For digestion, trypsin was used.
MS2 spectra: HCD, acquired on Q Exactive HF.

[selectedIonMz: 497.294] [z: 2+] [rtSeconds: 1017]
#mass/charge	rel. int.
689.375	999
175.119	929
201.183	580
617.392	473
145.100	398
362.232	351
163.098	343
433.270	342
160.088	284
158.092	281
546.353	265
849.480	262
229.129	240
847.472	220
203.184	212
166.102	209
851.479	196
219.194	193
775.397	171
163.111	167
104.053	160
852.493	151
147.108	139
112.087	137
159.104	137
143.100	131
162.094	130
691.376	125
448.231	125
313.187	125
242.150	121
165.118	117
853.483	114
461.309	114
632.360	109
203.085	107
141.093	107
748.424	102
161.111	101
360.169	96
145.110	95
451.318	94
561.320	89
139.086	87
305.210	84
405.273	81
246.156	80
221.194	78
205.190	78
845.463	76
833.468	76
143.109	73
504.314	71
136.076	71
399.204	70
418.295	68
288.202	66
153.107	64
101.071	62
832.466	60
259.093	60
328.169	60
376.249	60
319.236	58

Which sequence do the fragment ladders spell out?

Converting the precursor at m/z 497.294 (2+) to neutral mass gives 992.573 Da.

y series, read from the C-terminus, beginning at water plus a proton (19.018):
y1 175.119: +156.101 = R
y2 246.156: +71.037 = A
y4 448.231: +202.075 = a gap that could be A + M, or D + S
y5 561.320: +113.089 = L/I
y6 632.360: +71.040 = A
Intact peptide (MH+) less the final y ion: 361.22 = G with the terminal +304.21

b series, reading in from the N-terminus, initial value a proton (1.007):
b1 362.232: +361.225 = G with the terminal +304.21
b2 433.270: +71.038 = A
b3 546.353: +113.083 = L/I
b4 617.392: +71.039 = A
b5 748.424: +131.032 = M
Gap between the last b ion and the whole peptide (MH+, less water): 227.15 = a gap that could be A + R, or L/I + N, or Q + V

The matched peptide reads (+304.21)-GAIAMAR and has a calculated mass of 992.574 Da. These steps cannot tell L from I.

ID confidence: 99%
Fragment matches: 104.053 = imm M; 112.087 = imm R-NH3; 158.092 = y1-NH3; 175.119 = y1; 229.129 = y2-NH3; 246.156 = y2; 305.210 = intact tag; 360.169 = y3-NH3; 362.232 = b1; 405.273 = a2; 433.270 = b2; 448.231 = y4; 546.353 = b3; 561.320 = y5; 617.392 = b4; 632.360 = y6; 748.424 = b5